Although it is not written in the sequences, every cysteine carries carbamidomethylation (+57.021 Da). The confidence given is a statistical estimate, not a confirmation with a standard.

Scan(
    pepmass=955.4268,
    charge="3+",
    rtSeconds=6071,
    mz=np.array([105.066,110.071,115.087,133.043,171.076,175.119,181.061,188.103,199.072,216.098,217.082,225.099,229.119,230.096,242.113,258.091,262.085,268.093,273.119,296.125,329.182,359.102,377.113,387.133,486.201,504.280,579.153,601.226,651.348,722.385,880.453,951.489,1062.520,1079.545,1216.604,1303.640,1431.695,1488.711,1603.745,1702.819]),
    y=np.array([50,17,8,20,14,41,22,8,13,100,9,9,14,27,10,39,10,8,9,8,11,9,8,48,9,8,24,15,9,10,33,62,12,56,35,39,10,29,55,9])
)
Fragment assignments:
ion	m/z
immonium H	110.071
immonium C(cam)	133.043
y1	175.119
a2	188.103
b2-NH3	199.072
b2	216.098
int DT	217.082
int SH	225.099
int LD	229.119
int PC-CO	230.096
int PC	258.091
int TC	262.085
y2-NH3	273.119
b3	329.182
int DTC-H2O	359.102
int DTC	377.113
int PCE	387.133
int PCEV	486.201
y4	504.280
int PCEVD	601.226
y5	651.348
y6	722.385
y8	880.453
y9	951.489
y10-NH3	1062.520
y10	1079.545
y11	1216.604
y12	1303.640
y13	1431.695
y14	1488.711
y15	1603.745
y16	1702.819
First choice: SQLDTCAPCEVDGQSHQAGTAFTIDR - 99%
Elemental formula: C116H182N36O45S2
Monoisotopic mass: 2863.2501 Da
Precursor error: +2.9 ppm
Cleavages seen: 15 of 25
Protein match: Uncharacterized protein (MGAL_10B054671, A0A8B6E647)
Position in protein: 976-1001
Taxon: Mytilus galloprovincialis
Order not fixed by the main ion series: S1-Q2, D4-E10, G19-T20, T23-D25

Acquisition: Source organism: Mytilus galloprovincialis. Conditions of this sample: run type: fraction series; material: hemocytes; tmt mix: 5 control and 5 Vibrio splendidus infected pools; fraction: high pH fraction 1. The proteins had been digested by trypsin. Measurements were performed with LTQ Orbitrap Elite as the instrument.